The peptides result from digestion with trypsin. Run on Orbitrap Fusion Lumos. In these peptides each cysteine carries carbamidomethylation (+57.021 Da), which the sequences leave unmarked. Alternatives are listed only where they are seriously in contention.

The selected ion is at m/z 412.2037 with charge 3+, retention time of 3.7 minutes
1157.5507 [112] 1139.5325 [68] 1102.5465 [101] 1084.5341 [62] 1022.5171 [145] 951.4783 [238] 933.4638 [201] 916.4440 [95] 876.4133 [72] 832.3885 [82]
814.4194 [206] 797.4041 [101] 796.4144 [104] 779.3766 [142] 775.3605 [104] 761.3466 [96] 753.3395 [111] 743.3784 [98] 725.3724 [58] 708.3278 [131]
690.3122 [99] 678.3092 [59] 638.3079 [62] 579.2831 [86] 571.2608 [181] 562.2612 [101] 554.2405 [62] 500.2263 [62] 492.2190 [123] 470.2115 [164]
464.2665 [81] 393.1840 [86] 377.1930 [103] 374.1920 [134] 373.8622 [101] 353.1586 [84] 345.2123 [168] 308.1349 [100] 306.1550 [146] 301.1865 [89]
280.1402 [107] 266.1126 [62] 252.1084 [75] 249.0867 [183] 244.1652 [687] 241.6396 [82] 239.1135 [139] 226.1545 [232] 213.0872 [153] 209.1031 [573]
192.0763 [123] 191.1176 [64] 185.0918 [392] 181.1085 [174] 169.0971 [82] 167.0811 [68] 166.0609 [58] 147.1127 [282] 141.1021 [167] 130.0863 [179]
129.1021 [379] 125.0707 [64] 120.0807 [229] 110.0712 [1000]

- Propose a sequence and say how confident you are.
  DPAHAFNHTPK, probability 0.99

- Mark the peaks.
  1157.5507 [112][?] 1139.5325 [68][?] 1102.5465 [101][y10-NH3] 1084.5341 [62][?] 1022.5171 [145][y9] 951.4783 [238][y8] 933.4638 [201][y8-H2O] 916.4440 [95][?] 876.4133 [72][?] 832.3885 [82][?]
814.4194 [206][y7] 797.4041 [101][?] 796.4144 [104][y7-H2O] 779.3766 [142][?] 775.3605 [104][?] 761.3466 [96][?] 753.3395 [111][?] 743.3784 [98][y6] 725.3724 [58][y6-H2O] 708.3278 [131][?]
690.3122 [99][?] 678.3092 [59][?] 638.3079 [62][internal-PAHAFN] 579.2831 [86][y5-NH3] 571.2608 [181][?] 562.2612 [101][?] 554.2405 [62][?] 500.2263 [62][internal-FNHT] 492.2190 [123][b5] 470.2115 [164][internal-HAFN]
464.2665 [81][?] 393.1840 [86][?] 377.1930 [103][internal-PAHA] 374.1920 [134][?] 373.8622 [101][y10^3] 353.1586 [84][internal-NHT] 345.2123 [168][y3] 308.1349 [100][?] 306.1550 [146][internal-PAH] 301.1865 [89][?]
280.1402 [107][internal-AHA] 266.1126 [62][b3-H2O] 252.1084 [75][internal-NH] 249.0867 [183][?] 244.1652 [687][y2] 241.6396 [82][y4^2] 239.1135 [139][internal-HT] 226.1545 [232][y2-H2O] 213.0872 [153][b2] 209.1031 [573][internal-AH]
192.0763 [123][?] 191.1176 [64][?] 185.0918 [392][a2] 181.1085 [174][internal-AH-CO] 169.0971 [82][internal-PA] 167.0811 [68][?] 166.0609 [58][?] 147.1127 [282][y1] 141.1021 [167][internal-PA-CO] 130.0863 [179][y1-NH3]
129.1021 [379][y1-H2O] 125.0707 [64][?] 120.0807 [229][imm. F] 110.0712 [1000][imm. H]